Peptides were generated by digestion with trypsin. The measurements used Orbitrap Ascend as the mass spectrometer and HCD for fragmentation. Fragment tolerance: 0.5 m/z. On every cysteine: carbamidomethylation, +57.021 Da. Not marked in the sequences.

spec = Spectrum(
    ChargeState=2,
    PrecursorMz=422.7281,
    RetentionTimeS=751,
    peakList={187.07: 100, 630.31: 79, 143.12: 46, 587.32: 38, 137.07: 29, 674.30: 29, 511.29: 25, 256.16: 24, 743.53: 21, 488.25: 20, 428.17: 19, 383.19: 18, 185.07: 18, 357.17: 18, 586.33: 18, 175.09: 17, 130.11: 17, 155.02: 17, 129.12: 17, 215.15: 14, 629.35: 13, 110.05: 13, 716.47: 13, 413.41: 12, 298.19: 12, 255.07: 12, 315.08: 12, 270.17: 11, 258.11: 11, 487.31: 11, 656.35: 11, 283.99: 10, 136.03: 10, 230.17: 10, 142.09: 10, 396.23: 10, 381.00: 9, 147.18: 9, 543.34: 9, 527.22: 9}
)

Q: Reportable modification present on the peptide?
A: Yes, it carries a heavy SILAC label on K8.

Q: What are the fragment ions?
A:
137.07  y1-H2O
155.02  y1
187.07  a2
215.15  b2
256.16  y2
357.17  y3
428.17  y4
488.25  b5
543.34  y5
630.31  y6
743.53  y7

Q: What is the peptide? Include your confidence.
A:
1) TLSDATTK[Label:13C(6)15N(2)] (secure, 99%)

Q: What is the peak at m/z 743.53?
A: Identity of m/z 743.53: y7 - the last 7 residues (LSDATTK), charge 1+.

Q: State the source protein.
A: CYFIP-related Rac1 interactor B (CYRIB, Q9NUQ9), residues 200 to 207.

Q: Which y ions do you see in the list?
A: y1, y2, y3, y4, y5, y6 and y7.